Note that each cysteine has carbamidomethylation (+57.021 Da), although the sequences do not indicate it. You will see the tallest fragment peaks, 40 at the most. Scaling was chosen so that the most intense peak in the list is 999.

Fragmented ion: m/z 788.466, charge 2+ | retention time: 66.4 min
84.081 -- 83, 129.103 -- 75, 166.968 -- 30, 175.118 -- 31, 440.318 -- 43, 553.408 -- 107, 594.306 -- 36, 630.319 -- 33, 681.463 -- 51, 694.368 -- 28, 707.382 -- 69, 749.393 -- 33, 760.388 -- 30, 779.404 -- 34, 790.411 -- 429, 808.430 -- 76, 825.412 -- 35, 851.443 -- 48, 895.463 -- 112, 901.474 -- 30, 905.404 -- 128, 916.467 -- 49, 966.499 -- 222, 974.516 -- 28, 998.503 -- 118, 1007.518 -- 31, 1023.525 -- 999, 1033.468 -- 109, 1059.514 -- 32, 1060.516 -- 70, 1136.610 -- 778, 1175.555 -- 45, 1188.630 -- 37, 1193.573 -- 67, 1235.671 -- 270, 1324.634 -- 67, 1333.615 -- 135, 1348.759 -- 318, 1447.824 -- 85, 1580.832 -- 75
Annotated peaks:
y1: 175.118
y7: 707.382
y8: 808.430
y9: 895.463
y10: 966.499
y11: 1023.525
y12: 1136.610
y13: 1235.671
y14: 1348.759
y15: 1447.824
b4: 440.318
b5: 553.408
b7: 681.463
y8-H2O: 790.411
imm K-NH3: 84.081
Candidates:
- KVLVLGASTGYGLAAR | 0.99
Formula: C71H122N20O20; Calculated monoisotopic mass: 1574.9144 Da; Intensity explained: 72%; Cleavages seen: 10 of 15; Protein: Enoyl-[acyl-carrier-protein] reductase [NADH] (fabV, C3K5J5); Precursor neutral mass: 1574.917 Da

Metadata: The sample derives from Pseudomonas fluorescens. Conditions of this sample: material: cells; medium: BHI broth; time: 24 h growth; extract: whole-cell lysate, tryptic digest. Peptides were generated by digestion with trypsin. MS instrument: TripleTOF 6600.